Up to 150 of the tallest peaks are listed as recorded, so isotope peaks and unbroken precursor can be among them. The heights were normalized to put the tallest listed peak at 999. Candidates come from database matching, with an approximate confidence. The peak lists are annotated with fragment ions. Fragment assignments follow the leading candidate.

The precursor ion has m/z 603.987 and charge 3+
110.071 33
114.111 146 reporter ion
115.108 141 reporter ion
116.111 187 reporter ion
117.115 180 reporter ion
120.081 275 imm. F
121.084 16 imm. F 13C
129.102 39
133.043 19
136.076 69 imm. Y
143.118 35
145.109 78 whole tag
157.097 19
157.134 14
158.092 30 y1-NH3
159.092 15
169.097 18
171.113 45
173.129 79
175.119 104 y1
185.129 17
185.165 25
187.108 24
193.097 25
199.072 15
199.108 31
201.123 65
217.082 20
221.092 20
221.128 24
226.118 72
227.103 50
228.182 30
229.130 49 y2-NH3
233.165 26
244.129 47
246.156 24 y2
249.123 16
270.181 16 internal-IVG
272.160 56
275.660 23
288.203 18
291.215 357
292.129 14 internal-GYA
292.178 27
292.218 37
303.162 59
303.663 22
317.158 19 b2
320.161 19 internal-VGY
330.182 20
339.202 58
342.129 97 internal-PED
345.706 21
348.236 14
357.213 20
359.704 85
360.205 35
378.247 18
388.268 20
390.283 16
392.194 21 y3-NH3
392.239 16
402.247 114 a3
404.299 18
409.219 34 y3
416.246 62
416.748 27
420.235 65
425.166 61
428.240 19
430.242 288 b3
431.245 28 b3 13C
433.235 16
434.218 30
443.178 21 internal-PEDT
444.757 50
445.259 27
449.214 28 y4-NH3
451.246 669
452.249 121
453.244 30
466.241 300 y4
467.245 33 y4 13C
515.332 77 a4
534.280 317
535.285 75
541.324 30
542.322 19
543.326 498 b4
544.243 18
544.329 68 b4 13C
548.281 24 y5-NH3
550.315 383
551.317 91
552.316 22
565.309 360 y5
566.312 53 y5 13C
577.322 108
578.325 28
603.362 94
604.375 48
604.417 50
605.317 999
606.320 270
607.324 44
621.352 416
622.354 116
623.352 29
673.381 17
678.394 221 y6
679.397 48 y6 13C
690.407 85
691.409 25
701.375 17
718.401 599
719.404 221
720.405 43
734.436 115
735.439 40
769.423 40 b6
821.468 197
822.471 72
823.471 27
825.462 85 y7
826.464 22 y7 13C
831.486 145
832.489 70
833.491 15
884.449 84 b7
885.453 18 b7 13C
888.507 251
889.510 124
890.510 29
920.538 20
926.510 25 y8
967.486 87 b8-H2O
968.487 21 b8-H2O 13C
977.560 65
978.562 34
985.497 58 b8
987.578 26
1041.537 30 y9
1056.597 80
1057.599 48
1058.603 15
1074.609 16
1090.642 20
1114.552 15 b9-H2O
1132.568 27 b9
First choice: [iTRAQ4plex]-DGLLPEDTFIVGYAR
Match confidence: firm
Monoisotopic mass: 1808.9430 Da | Intensity explained: 33% | Cleavages seen: 12 of 14 | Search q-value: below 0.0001 | Source protein: Glucose-6-phosphate 1-dehydrogenase X (G6pdx, Q00612) | Protein's organism: Mus musculus | Neutral mass: 1808.939 Da

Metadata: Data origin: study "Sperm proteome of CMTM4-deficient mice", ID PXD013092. The sample derives from Mus musculus. The proteins underwent trypsin digestion. MS used: Q Exactive.